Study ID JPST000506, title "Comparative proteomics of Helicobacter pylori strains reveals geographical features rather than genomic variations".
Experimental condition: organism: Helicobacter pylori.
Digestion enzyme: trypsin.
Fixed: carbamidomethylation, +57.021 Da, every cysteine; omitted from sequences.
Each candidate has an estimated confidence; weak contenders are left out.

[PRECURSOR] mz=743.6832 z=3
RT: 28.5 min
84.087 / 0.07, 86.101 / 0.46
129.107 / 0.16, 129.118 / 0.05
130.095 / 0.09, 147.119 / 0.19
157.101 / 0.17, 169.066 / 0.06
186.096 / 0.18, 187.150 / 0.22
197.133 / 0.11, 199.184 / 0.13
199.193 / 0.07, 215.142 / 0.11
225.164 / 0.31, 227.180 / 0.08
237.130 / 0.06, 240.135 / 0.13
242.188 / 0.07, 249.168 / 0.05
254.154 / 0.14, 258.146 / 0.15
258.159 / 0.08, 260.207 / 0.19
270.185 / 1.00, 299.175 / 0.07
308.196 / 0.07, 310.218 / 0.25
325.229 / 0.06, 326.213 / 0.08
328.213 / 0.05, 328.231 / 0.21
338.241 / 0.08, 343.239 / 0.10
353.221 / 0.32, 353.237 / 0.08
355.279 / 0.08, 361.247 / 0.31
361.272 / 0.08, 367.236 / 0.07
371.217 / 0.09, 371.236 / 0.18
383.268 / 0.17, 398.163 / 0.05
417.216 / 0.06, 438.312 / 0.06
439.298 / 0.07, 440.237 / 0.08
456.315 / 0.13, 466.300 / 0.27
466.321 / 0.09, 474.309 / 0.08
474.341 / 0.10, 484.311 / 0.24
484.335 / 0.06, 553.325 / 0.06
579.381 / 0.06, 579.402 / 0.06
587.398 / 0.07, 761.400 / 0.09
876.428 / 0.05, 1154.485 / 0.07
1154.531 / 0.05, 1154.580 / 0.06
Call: ANIYVCGPTVYDDAHLGHAR - 90%
Calculated monoisotopic mass: 2228.0433 Da
Share of listed intensity explained: 5%
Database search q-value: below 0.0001
Protein match: Cysteine--tRNA ligase (cysS, P41259)
Precursor neutral mass: 2228.028 Da
Peak identities: 169.066 b2-17, 299.175 b3, 440.237 y4, 553.325 y5, 761.400 y7, 876.428 y8, 1154.531 y10